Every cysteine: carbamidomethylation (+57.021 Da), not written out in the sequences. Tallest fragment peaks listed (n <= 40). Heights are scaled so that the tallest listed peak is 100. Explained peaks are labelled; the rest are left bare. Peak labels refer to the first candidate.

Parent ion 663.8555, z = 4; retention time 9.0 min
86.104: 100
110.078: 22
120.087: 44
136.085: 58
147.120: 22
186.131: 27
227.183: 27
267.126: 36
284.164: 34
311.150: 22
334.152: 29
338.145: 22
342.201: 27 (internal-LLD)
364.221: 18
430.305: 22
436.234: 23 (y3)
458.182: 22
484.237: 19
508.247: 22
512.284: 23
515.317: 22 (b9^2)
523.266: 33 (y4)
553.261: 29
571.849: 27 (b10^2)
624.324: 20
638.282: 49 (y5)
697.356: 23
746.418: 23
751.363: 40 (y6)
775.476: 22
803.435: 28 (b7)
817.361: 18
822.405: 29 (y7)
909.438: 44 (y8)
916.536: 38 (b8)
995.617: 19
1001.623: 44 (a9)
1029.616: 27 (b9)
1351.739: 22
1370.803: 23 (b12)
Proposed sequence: GIIHRPELILLDEPFSALDSFNR (confidence 99%)
Elemental formula: C121H190N32O35
Precursor error: -5.4 ppm
Order not fixed by the main ion series: G1-E7, L11-D12, E13-F15, F21-R23

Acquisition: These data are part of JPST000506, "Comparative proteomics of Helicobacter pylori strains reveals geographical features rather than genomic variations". Protease for the digest: trypsin.